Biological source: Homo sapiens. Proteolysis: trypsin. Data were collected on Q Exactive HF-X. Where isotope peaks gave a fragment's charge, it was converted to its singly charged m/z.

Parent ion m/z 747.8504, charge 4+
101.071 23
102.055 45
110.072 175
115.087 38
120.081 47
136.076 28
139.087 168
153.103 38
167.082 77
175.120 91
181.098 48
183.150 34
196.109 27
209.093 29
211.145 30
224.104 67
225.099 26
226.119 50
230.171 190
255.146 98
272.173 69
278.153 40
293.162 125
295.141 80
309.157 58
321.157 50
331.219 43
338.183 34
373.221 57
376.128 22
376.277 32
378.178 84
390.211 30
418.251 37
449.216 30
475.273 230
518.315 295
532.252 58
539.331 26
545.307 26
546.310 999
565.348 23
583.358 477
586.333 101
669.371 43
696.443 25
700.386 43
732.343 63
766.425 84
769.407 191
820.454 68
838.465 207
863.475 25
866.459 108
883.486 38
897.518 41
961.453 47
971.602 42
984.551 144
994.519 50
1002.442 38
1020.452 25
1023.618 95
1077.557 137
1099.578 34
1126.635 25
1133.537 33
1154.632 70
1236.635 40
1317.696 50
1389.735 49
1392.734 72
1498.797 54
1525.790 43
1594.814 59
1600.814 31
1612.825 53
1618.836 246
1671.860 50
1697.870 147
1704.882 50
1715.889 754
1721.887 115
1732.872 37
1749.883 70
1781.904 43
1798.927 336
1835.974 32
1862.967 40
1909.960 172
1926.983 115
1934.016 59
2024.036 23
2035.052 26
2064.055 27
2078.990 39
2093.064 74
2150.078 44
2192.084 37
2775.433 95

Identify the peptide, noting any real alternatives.
#1 (+229.16)-TSGAPGS(+79.97)PQT(+79.97)PPERHDSGGSLPLTPR (confidence 0.99)

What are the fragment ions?
y1 175.120, y2 272.173, y3 373.221, y5 583.358, y6 696.443, y9 897.518, y10 984.551, y11 1099.578, y12 1236.635, y13 1392.734, y15 1618.836, y16 1715.889, b1 331.219, b2 418.251, b3 475.273, b4 546.310, b6 700.386, y2-NH3 255.146, y5-H2O 565.348, y15-H2O 1600.814, y16-H2O 1697.870, y17-H3PO4 1798.927, y18-H3PO4 1926.983, y19-H3PO4 2024.036, b7-H3PO4 769.407, b8-H3PO4 866.459, b9-H3PO4 994.519, a4 518.315, LP-CO internal 183.150, LP internal 211.145, PQ internal 226.119, T(+79.97)PP internal 376.128, PPERHD internal 732.343, imm. Q 101.071, imm. E 102.055, imm. H 110.072, whole tag 230.171

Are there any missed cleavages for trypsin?
Yes: after R14 (1 in all).

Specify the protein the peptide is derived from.
Protein HEXIM2 (HEXIM2, Q96MH2), residues 23 to 48.

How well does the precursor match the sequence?
The calculated m/z equals 747.8508; accordingly, the error equals -0.6 ppm.

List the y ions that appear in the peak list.
y1, y2, y3, y5, y6, y9, y10, y11, y12, y13, y15 and y16.